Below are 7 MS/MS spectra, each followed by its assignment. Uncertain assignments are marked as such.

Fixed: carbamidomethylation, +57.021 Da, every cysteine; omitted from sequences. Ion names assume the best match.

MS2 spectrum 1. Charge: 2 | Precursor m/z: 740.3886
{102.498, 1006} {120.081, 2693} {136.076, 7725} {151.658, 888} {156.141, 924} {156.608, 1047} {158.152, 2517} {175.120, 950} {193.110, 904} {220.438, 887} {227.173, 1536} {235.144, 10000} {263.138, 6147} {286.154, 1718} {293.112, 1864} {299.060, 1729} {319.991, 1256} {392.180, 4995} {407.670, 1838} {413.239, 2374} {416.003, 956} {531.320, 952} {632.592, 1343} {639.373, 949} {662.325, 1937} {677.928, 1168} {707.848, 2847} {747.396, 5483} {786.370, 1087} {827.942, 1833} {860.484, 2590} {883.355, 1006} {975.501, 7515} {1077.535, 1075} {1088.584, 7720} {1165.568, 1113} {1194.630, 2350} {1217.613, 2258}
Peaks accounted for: 136.08: immonium Y, 175.12: y(1), 235.14: a(2), 263.14: b(2), 293.11: internal YE, 392.18: b(3), 531.32: y(5), 747.40: y(7), 860.48: y(8), 975.50: y(9), 1088.58: y(10)
Putative peptide: VYEIDITDASVVR
How sure: 0.98
Lower-ranked matches: none found

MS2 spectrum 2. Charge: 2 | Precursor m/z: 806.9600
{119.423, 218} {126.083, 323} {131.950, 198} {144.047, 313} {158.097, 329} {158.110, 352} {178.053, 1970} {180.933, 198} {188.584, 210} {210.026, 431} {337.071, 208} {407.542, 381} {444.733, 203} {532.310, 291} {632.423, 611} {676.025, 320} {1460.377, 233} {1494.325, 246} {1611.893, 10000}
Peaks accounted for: 532.31: y(5)
Putative peptide: ELINQARKQANSIK
How sure: 0.60
Lower-ranked matches: none found

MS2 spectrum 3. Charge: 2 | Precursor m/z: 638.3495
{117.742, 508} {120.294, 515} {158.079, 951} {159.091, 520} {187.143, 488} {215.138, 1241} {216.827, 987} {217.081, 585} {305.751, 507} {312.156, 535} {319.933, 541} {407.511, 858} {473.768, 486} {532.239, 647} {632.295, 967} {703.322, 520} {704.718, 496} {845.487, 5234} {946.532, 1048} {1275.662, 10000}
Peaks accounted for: none
Putative peptide: unknown

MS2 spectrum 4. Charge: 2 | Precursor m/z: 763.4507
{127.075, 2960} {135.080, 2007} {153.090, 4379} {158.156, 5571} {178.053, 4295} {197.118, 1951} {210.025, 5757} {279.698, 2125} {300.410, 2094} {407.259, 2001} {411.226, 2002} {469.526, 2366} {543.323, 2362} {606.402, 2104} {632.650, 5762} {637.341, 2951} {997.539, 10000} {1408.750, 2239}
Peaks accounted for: none
Putative peptide: no reliable match

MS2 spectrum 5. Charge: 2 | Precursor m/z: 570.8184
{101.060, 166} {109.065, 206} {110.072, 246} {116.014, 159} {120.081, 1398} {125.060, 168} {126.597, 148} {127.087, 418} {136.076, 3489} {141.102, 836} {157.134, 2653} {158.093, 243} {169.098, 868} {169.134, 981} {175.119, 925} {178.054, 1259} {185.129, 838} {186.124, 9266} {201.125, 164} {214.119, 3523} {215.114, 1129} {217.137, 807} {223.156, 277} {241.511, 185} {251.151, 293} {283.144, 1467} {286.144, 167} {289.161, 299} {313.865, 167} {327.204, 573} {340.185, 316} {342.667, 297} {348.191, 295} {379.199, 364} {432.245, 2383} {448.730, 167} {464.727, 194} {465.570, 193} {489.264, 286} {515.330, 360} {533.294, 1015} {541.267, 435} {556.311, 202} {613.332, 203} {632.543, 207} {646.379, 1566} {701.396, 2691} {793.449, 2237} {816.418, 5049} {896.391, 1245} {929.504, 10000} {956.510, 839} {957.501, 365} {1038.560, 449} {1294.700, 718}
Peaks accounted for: 120.08: immonium F, 136.08: immonium Y, 157.13: a(2), 185.13: b(2), 348.19: b(3), 432.25: y(4), 533.29: y(5), 646.38: y(6), 793.45: y(7), 956.51: y(8)
Putative peptide: ALYFITPTSK
How sure: 0.85
Lower-ranked matches: none found

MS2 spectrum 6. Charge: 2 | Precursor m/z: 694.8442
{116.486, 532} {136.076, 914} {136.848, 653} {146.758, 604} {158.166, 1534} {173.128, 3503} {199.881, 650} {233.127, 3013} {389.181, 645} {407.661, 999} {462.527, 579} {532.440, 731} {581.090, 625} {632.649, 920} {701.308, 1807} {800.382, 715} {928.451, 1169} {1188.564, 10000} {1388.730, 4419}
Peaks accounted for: 136.08: immonium Y, 173.13: a(2), 701.31: b(7), 1188.56: y(10)
Putative peptide: TVEDAGQYLHQK
How sure: 0.30
Lower-ranked matches: none found

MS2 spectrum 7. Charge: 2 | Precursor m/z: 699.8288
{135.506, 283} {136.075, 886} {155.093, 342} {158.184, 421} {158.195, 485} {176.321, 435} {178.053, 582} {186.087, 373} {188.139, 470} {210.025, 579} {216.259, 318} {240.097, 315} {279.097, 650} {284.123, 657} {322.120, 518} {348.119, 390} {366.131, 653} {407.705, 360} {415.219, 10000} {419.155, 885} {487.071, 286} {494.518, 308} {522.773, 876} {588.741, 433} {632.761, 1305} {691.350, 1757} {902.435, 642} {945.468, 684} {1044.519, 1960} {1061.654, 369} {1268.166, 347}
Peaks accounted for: none
Putative peptide: unidentified

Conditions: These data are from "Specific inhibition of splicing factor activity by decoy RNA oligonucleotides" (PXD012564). The sample was sourced from Homo sapiens. The protease here was trypsin. The spectra were recorded on Q Exactive. Peaks come from MaxQuant's processed lists, in which most multiply charged fragments are given as 1+.